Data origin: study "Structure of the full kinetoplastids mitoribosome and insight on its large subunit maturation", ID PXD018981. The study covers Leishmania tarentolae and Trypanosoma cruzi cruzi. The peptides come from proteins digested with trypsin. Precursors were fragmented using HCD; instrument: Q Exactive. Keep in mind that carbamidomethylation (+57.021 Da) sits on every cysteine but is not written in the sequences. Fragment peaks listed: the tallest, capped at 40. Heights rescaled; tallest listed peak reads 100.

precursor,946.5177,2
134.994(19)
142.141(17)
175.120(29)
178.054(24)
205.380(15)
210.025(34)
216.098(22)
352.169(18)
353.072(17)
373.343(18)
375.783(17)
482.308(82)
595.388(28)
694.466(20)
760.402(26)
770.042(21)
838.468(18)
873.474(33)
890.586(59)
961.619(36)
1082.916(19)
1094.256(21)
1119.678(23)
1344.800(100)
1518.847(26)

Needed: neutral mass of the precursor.
1891.021 Da, where the mass equals 2 times (m/z − 1.00728).

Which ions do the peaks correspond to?
- 1344.800: y13
- 482.308: y4
- 890.586: y8
- 961.619: y9
- 873.474: y18-H2O²⁺
- 175.120: y1
- 595.388: y5
- 1518.847: y15
- 1119.678: y11
- 216.098: b3
- 694.466: y6

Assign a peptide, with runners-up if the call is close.
GASASSSPQSAAPVVLPPLR - 0.99